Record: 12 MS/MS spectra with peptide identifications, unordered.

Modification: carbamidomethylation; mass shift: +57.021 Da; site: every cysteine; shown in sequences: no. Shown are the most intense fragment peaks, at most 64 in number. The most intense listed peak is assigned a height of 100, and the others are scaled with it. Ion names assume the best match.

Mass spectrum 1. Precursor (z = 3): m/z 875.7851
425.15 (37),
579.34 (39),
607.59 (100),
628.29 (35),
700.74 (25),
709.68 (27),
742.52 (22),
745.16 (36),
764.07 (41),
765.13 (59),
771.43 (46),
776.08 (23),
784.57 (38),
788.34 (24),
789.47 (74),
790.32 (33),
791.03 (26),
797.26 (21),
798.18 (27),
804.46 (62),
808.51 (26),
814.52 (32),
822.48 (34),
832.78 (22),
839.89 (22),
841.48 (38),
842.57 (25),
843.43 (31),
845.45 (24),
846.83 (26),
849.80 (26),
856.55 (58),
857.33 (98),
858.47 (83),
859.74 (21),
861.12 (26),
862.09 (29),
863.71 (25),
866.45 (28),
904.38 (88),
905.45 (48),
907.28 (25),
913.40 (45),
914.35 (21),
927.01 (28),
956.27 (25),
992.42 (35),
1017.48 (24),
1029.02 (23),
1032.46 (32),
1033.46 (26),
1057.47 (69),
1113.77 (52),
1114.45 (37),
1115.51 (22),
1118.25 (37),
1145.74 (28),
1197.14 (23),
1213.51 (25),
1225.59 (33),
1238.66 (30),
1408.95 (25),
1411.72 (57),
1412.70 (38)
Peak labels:
579.34 → y5
789.47 → y7
904.38 → y8
1017.48 → y9
1213.51 → y11
607.59 → y11^2+
700.74 → y12^2+
856.55 → y15^2+
1057.47 → y19^2+
1113.77 → y20^2+
784.57 → b8
913.40 → b9
1411.72 → b13
804.46 → b15^2+
861.12 → b16^2+
1197.14 → b22^2+
1225.59 → b12 or b23^2+
790.32 → y7 iso1
905.45 → y8 iso1
914.35 → b9 iso1
1412.70 → b13 iso1
Peptide: DAVILGSQEPSQWPVIDPLPSYGR with an M+1 precursor
Confidence: 0.90

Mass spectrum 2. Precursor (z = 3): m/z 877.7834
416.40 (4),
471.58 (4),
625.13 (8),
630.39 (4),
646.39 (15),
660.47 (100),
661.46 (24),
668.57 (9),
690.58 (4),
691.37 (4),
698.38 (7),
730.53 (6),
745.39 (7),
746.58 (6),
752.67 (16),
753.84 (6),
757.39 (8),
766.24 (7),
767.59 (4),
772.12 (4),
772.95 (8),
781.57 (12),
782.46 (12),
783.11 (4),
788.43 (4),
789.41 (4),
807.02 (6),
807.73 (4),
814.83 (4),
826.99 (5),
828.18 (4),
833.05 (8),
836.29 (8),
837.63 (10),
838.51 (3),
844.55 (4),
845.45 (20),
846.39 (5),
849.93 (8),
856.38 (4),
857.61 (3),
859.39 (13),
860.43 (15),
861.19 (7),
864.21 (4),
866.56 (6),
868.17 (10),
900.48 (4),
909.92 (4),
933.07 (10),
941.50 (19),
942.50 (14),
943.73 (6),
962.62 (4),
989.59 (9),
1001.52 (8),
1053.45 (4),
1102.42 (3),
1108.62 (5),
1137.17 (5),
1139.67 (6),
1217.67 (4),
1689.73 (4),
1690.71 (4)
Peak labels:
416.40 → y3
630.39 → y5
745.39 → y6
844.55 → y7
941.50 → y8
789.41 → y14^2+
833.05 → y15^2+
933.07 → y17^2+
989.59 → y18^2+
1137.17 → y21^2+
837.63 → b8
1689.73 → b16
845.45 → b16^2+
836.29 → b16-18^2+
838.51 → b8 iso1
942.50 → y8 iso1
1690.71 → b16 iso1
Peptide: TKQPVVIAESYGGDDEPVDTIIQR with an M+1 precursor
Confidence: 0.90

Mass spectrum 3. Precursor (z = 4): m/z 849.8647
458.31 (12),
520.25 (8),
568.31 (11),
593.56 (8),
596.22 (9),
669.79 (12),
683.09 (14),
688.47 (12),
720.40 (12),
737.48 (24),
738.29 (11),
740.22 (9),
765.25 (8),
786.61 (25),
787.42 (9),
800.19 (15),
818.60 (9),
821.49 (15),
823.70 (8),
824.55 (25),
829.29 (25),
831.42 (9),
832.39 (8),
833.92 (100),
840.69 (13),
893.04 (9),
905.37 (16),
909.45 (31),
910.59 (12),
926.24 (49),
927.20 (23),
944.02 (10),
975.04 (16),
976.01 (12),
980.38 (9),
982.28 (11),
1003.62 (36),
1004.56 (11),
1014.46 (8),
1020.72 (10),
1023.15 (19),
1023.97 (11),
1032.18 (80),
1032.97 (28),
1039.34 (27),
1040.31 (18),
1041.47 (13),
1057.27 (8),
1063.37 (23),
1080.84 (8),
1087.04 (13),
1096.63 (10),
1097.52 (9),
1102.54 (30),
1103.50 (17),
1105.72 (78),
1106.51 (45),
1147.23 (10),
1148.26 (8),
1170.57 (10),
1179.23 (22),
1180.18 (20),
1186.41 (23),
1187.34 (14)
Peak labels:
458.31 → y4
720.40 → y6
821.49 → y7
909.45 → y16^2+
975.04 → y17^2+
1003.62 → y18^2+
1032.18 → y19^2+
1105.72 → y20^2+
1179.23 → y21^2+
740.22 → b7
926.24 → b9
1039.34 → b10
520.25 → b10^2+
1186.41 → b11
593.56 → b11^2+
568.31 → b5 or y15^3+
927.20 → b9 iso1
1040.31 → b10 iso1
1187.34 → b11 iso1
Peptide: HAEDDDGGELM[+15.9949]FGGMDSNHFTGTHTYVPVSR with an M+1 precursor
Confidence: 0.98

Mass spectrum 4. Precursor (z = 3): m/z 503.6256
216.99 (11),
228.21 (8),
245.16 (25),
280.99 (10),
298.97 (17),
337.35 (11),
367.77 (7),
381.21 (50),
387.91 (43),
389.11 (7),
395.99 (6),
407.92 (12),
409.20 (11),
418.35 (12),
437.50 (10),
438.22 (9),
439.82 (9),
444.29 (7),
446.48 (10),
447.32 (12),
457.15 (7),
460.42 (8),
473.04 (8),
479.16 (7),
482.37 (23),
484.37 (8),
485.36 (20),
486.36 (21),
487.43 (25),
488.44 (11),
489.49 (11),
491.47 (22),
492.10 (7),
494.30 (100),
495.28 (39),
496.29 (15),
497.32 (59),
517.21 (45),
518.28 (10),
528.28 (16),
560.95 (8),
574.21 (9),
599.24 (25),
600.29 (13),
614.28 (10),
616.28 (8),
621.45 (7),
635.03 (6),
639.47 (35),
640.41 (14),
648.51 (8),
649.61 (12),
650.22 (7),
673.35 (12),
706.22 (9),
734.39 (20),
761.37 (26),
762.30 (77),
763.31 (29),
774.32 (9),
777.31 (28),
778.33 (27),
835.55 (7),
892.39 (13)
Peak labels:
517.21 → y4
616.28 → y5
673.35 → y6
337.35 → y6^2+
774.32 → y7
444.29 → y8^2+
648.51 → y12^2+
621.45 → b6
734.39 → b7
367.77 → b7^2+
835.55 → b8
418.35 → b8^2+
892.39 → b9
560.95 → b11^2+
599.24 → y5-17
639.47 → y12-18^2+
487.43 → b10-18^2+
387.91 → y7^2+ or y3
409.20 → b8-18^2+ or a4
497.32 → parent-18^3+
518.28 → y4 iso1
600.29 → y5-17 iso1
Peptide: IVSHALLTGVENVR with an M+1 precursor
Confidence: 0.99

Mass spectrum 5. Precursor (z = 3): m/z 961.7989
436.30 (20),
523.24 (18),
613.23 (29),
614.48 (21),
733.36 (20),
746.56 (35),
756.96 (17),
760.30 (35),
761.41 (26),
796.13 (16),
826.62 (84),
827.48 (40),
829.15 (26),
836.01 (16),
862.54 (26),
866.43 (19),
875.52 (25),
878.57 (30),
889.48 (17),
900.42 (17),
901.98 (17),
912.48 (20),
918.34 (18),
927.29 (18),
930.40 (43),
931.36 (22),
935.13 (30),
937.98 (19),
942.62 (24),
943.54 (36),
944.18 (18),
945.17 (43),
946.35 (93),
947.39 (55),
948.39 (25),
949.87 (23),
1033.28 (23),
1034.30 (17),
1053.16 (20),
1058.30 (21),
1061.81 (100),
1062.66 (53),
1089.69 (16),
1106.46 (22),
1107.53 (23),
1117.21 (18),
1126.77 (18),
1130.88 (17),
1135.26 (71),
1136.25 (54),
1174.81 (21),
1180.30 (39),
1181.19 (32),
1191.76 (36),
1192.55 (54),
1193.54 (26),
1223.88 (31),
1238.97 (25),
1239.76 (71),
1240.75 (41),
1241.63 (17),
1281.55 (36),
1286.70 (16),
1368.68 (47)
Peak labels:
436.30 → y4
523.24 → y5
878.57 → y8
1106.46 → y10
1033.28 → y20^2+
1061.81 → y21^2+
1135.26 → y22^2+
1191.76 → y23^2+
613.23 → b6
760.30 → b7
946.35 → b9
1130.88 → b22^2+
1180.30 → b23^2+
1223.88 → b24^2+
733.36 → y7-17
756.96 → b15-18^2+
836.01 → b17-18^2+
947.39 → b9 iso1
Peptide: AAEEVIFGEPEVTTGASSDLQQVSSMAK with an M+2 precursor
Confidence: 0.85

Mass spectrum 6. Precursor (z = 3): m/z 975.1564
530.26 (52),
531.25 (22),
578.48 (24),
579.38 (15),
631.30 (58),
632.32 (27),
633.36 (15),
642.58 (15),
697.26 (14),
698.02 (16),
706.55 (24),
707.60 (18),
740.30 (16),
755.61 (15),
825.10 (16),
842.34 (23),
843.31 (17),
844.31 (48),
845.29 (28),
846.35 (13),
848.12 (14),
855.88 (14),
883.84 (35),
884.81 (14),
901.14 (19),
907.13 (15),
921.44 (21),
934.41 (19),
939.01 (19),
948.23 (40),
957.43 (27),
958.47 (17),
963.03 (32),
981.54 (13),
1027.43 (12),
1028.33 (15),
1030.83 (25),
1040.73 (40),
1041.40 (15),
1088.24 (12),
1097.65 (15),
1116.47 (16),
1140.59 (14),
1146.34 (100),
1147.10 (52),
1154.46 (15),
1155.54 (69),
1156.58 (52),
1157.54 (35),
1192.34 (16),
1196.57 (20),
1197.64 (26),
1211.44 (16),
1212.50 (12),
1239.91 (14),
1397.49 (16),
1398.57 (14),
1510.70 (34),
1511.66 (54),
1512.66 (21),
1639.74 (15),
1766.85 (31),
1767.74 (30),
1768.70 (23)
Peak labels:
530.26 → y4
631.30 → y5
844.31 → y7
957.43 → y8
1155.54 → y10
578.48 → y10^2+
642.58 → y11^2+
706.55 → y12^2+
855.88 → y15^2+
948.23 → y17^2+
1040.73 → y19^2+
1239.91 → y23^2+
842.34 → b9
1027.43 → b11
1140.59 → b12
1510.70 → b16
1766.85 → b18
883.84 → b18^2+
1146.34 → b23^2+
1196.57 → b24^2+
939.01 → y17-18^2+
1211.44 → y22^2+ or b13
1397.49 → y26^2+ or b15
531.25 → y4 iso1
632.32 → y5 iso1
845.29 → y7 iso1
958.47 → y8 iso1
1156.58 → y10 iso1
1767.74 → b18 iso1
Peptide: GAEGEGDLLGQLADAIQQPTINVTPEER with an M+2 precursor
Confidence: 0.90

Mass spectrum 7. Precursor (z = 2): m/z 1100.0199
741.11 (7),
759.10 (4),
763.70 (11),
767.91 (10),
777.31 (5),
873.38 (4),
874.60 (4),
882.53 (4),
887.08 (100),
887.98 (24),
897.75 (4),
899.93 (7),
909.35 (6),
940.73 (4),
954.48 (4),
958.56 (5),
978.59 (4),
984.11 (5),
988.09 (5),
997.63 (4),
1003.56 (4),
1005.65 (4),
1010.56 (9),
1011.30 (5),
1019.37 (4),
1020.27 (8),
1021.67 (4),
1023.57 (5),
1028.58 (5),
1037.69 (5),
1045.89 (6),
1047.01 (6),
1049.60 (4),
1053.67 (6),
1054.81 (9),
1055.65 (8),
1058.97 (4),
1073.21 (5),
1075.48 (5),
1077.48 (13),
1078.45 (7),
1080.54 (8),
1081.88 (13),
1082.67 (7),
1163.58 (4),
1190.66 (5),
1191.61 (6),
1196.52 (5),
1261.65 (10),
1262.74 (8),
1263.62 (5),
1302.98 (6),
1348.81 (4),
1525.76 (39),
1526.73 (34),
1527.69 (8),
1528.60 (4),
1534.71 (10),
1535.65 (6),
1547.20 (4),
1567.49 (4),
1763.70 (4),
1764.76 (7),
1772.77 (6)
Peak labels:
978.59 → b9
1077.48 → b10
1190.66 → b11
1261.65 → b12
1348.81 → b13
1534.71 → b15
767.91 → b15^2+
1010.56 → b20-18^2+
1049.60 → a10
1078.45 → b10 iso1
1262.74 → b12 iso1
1535.65 → b15 iso1
Peptide: LGAMHPEELVLASADDETSAAA with an M+1 precursor
Confidence: 0.90

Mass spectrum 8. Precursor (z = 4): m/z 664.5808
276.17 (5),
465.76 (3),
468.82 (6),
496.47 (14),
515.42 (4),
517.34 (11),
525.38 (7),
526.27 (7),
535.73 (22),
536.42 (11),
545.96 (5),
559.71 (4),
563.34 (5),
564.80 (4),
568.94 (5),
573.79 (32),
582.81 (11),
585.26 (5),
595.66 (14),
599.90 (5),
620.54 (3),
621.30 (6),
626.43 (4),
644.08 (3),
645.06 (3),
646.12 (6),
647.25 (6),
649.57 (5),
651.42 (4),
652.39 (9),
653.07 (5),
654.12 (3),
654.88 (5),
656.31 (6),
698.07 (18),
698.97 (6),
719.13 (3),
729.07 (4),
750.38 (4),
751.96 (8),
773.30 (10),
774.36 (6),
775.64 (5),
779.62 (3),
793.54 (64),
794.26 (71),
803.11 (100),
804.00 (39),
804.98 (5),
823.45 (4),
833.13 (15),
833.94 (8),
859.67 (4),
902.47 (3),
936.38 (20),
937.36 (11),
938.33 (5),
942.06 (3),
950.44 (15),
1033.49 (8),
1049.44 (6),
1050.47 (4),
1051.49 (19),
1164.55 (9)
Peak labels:
698.07 → y11^2+
803.11 → y13^2+
535.73 → y13^3+
859.67 → y14^2+
793.54 → y20^3+
276.17 → b2
773.30 → b7
936.38 → b8
1049.44 → b9
517.34 → y4-18
573.79 → b10^2+ or y14^3+
1051.49 → b18-17^2+ or b18-18^2+
774.36 → b7 iso1
937.36 → b8 iso1
1050.47 → b9 iso1
Peptide: FQPEAEAYLPLPTWSNHHNVFR with an M+2 precursor
Confidence: 0.90

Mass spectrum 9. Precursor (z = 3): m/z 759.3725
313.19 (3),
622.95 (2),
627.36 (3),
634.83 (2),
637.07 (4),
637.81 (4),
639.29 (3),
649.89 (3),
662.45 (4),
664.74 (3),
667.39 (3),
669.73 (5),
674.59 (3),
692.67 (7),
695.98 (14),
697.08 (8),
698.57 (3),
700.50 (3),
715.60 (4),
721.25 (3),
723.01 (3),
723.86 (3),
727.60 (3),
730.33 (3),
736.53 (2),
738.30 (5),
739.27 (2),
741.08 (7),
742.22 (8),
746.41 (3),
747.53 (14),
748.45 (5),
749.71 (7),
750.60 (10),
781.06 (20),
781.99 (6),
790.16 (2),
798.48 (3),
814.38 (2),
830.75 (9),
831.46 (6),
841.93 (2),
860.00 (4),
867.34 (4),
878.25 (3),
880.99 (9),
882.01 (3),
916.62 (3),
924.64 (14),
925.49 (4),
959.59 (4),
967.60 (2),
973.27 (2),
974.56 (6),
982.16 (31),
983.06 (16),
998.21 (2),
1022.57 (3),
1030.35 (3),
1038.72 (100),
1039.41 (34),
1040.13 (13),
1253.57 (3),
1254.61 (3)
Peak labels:
798.48 → y6
1253.57 → y11
627.36 → y11^2+
695.98 → y12^2+
781.06 → y14^2+
830.75 → y15^2+
880.99 → y16^2+
924.64 → y17^2+
982.16 → y18^2+
1038.72 → y19^2+
313.19 → b3
1022.57 → b10
639.29 → b13^2+
1254.61 → y11 iso1
Peptide: AQLDSTVGIHPSAAEEFVTM[+15.9949]R with an M+1 precursor
Confidence: 0.99

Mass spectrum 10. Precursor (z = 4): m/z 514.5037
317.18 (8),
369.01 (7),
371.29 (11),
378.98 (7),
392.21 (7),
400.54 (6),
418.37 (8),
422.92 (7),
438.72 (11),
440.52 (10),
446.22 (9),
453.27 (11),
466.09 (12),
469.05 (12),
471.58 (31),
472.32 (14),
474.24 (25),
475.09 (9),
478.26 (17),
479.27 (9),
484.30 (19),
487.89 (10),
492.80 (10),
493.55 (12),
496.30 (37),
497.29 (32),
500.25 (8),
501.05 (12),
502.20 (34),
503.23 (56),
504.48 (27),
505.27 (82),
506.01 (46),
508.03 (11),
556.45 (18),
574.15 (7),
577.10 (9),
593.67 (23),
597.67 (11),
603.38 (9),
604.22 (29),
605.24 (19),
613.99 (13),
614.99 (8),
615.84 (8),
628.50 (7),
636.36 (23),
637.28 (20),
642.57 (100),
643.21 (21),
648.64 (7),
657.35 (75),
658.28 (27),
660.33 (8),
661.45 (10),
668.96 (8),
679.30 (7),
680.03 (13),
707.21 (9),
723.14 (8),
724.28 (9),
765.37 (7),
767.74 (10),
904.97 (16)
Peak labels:
317.18 → y3
446.22 → y4
503.23 → y5
487.89 → y9^2+
556.45 → y10^2+
613.99 → y11^2+
657.35 → y12^2+
642.57 → y17^3+
471.58 → b8^2+
668.96 → b11^2+
502.20 → b4-18
604.22 → y6 or b10^2+
Peptide: KFDEGYSDHKEITGEAVK with an M+2 precursor
Confidence: 0.99

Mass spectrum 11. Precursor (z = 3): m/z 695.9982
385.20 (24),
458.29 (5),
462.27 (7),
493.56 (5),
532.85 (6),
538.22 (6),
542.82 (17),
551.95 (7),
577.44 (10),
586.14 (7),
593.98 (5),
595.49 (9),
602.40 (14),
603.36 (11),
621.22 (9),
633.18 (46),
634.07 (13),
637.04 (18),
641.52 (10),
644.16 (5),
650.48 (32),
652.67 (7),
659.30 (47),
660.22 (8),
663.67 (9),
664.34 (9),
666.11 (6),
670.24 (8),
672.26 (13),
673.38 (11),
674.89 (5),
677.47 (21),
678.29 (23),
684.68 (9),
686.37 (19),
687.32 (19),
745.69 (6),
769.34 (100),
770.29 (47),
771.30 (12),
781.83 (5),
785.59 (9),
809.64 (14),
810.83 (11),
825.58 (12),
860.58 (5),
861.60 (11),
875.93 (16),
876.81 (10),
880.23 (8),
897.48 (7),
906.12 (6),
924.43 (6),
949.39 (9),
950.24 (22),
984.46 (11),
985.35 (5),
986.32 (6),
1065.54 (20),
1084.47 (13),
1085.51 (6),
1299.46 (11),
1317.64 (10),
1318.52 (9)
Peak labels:
462.27 → y4
672.26 → y6
769.34 → y7
385.20 → y7^2+
897.48 → y8
984.46 → y9
664.34 → y12^2+
551.95 → b10^2+
595.49 → b11^2+
1317.64 → b12
659.30 → b12^2+
906.12 → b17^2+
986.32 → b9-17
1084.47 → b10-18
650.48 → b12-18^2+
770.29 → y7 iso1
985.35 → y9 iso1
1318.52 → b12 iso1
Peptide: ELDSADKEDVSQPPIADEK
Confidence: 0.90

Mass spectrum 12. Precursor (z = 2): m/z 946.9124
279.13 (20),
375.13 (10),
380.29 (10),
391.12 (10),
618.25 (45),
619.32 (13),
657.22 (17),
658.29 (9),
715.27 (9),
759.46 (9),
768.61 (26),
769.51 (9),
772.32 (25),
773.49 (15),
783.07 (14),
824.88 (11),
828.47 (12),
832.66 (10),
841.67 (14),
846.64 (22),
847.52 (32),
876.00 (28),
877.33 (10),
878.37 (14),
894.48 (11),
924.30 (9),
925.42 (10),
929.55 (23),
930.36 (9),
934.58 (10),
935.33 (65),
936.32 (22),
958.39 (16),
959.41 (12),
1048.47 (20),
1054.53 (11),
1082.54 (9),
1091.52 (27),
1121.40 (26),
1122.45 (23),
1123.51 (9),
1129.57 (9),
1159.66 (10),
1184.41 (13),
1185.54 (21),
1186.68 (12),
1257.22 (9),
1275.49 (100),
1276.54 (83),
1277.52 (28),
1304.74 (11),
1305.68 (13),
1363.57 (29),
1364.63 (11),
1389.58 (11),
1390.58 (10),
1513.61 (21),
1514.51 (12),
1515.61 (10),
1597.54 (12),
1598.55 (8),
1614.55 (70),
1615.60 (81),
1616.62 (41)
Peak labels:
279.13 → y2
380.29 → y3
935.33 → y7
1275.49 → y10
1389.58 → y11
375.13 → b3
618.25 → b5
715.27 → b6
958.39 → b8
1513.61 → b12
1614.55 → b13
1597.54 → b13-17
772.32 → y6 or b7
1121.40 → b9 or y8
619.32 → b5 iso1
936.32 → y7 iso1
959.41 → b8 iso1
1276.54 → y10 iso1
1390.58 → y11 iso1
1514.51 → b12 iso1
1598.55 → b13-17 iso1
1615.60 → b13 iso1
Peptide: NIM[+15.9949]ENPGWYTQYTPY
Confidence: 0.99

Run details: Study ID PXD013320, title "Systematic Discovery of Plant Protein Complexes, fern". Origin (species): Ceratopteris richardii. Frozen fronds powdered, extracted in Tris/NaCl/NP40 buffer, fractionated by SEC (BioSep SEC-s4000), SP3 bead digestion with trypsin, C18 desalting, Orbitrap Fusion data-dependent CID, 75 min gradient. Digestion was done with trypsin. Instrument used: Orbitrap Fusion. Expect fragment mass errors of up to 0.5 m/z.